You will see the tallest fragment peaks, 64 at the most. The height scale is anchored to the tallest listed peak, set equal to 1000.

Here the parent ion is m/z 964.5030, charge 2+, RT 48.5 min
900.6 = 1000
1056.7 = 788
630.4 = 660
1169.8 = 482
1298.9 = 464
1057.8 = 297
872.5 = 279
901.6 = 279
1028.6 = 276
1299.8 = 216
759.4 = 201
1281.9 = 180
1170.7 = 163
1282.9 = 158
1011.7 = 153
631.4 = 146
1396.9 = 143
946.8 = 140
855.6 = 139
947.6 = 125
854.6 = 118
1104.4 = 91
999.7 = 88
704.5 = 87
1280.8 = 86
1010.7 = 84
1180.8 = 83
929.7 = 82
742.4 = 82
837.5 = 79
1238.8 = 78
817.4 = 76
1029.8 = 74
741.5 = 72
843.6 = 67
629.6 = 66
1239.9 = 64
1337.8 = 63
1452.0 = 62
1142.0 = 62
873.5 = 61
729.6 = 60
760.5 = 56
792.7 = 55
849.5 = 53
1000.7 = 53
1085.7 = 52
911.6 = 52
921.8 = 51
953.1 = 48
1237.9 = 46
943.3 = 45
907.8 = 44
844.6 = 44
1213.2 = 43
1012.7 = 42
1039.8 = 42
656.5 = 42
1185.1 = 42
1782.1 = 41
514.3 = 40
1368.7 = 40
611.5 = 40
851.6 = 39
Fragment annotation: b5-H2O+ 514.3, y6+ 630.4, y6+ M+1 631.4, y7+ 729.6, b7-H2O+ 741.5, b7-NH3+ 742.4, b7+ 759.4, b7+ M+1 760.5, y8+ 843.6, b8-H2O+ 854.6, b8-NH3+ 855.6, b8+ 872.5, b8+ M+1 873.5, y9+ 900.6, y9+ M+1 901.6, b9-H2O+ 911.6, b9+ 929.7, y10+ 999.7, b10-H2O+ 1010.7, b10-NH3+ 1011.7, b10-NH3+ M+1 1012.7, b10+ 1028.6, b10+ M+1 1029.8, y11-NH3+ 1039.8, y11+ 1056.7, y11+ M+1 1057.8, b11+ 1085.7, y12+ 1169.8, y12+ M+1 1170.7, b13-H2O+ 1280.8, b13+ 1298.9, b13+ M+1 1299.8, y14+ 1396.9, b18+ 1782.1
Proposed sequence: TDDSLNIIGVGNVPSEGLK
Match probability: 99%
Modified residues: none
Elemental formula: C82H138N22O31
Monoisotopic mass: 1926.9898 Da
Matched intensity: 77%
Backbone bonds with an ion: 9 of 18
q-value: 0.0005
Organism: Bacillus subtilis
Observed mass: 1926.991 Da
Termini: one end was not made by the enzyme

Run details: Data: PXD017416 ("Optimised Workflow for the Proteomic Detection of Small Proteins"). The biological source of the sample is Bacillus subtilis subsp. subtilis str. 168. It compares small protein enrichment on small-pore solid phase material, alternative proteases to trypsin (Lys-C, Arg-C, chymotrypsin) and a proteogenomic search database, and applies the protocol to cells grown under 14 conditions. Conditions of this sample: strain: 168 trp+; material: cells (intracellular proteins); extract: Lys-C digest; method: LTQ Orbitrap Elite, CID. Proteolysis: trypsin. Fragmentation | CID. MS2 resolution: low (0.5 m/z tolerance).